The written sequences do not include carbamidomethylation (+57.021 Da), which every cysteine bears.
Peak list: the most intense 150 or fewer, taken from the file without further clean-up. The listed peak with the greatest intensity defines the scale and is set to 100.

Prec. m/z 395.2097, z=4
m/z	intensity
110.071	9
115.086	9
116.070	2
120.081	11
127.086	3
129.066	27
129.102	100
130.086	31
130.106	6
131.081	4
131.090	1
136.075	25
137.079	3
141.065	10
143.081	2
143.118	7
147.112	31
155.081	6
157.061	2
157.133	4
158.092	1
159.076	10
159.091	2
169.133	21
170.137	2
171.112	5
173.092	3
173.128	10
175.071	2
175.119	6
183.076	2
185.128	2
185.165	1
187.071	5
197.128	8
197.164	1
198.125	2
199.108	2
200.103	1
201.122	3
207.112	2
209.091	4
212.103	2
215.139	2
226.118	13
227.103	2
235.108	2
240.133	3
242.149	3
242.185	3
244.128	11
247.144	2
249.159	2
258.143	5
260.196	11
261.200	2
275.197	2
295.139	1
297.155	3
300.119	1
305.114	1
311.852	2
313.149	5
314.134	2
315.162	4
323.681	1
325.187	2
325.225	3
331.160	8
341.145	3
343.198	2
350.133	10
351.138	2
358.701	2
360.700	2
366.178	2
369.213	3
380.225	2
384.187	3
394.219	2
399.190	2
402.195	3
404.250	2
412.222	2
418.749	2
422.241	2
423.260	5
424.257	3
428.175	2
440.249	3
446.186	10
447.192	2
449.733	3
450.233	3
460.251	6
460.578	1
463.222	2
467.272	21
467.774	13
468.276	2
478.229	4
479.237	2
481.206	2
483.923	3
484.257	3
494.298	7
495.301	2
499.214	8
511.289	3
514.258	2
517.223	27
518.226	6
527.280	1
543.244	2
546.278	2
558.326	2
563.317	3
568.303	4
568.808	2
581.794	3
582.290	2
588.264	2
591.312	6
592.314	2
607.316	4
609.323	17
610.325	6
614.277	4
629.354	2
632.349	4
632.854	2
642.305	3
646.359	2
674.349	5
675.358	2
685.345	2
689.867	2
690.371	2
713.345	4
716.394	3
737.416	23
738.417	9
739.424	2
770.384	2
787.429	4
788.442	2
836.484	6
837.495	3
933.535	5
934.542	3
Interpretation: GAADKSDPVKDAYLK [confident, 99%]
Mods: none; Elemental formula: C69H112N18O24; Precursor mass error: +0.0 ppm; Explained intensity: 57%; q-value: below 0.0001; Protein: ATP synthase subunit b (PHATR_43841, B5Y4I1); Location: 309-323; Species: Phaeodactylum tricornutum
Interpreted peaks:
y1+ +K 147.112
y2+ +L 260.196
y3+ +Y 423.260
y4+ +A 494.298
y5+ +D 609.323
y6+ +K 737.416
y6++ 369.213
y7+ +V 836.484
y7++ 418.749
y8+ +P 933.535
y8++ 467.272
y8+++ 311.852
y10++ +SD 568.303
y11++ +K 632.349
y12++ +D 689.867
y13+++ +A 483.923
b2+ +GA 129.066
b3+ +A 200.103
y1-H2O+ 129.102
y1-NH3+ 130.086
y2-H2O+ 242.185
y5-H2O+ 591.312
y6-NH3++ 360.700
int. SDP 300.119
int. DKS-H2O 313.149
int. PVK 325.225
int. DKS 331.160
int. VKD 343.198
int. DAY 350.133
int. SDPV 399.190
int. ADKS 402.195
int. DPVK 440.249
int. DKSD 446.186
int. KDAY 478.229
int. PVKDA 511.289
int. PVKDAY 674.349
imm. Y 136.075
y1-H2O+ isotope 130.106
y1-NH3+ isotope 131.090
imm. Y isotope 137.079
y2+ isotope 261.200
int. DAY isotope 351.138
int. DKSD isotope 447.192
y8++ isotope 467.774
y8++ 2nd isotope 468.276
int. KDAY isotope 479.237
y13+++ isotope 484.257
y4+ isotope 495.301
y10++ isotope 568.808
y5-H2O+ isotope 592.314
y5+ isotope 610.325
y11++ isotope 632.854
int. PVKDAY isotope 675.358
y12++ isotope 690.371
y6+ isotope 738.417
y6+ 2nd isotope 739.424
y7+ isotope 837.495
y8+ isotope 934.542

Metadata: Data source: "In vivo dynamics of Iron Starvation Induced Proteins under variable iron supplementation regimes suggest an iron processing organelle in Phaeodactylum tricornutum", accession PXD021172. Species sampled: Phaeodactylum tricornutum. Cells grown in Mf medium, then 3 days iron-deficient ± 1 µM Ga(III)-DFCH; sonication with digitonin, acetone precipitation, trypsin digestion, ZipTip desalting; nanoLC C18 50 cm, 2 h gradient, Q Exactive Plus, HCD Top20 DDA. enzyme=trypsin. The instrument was Q Exactive Plus.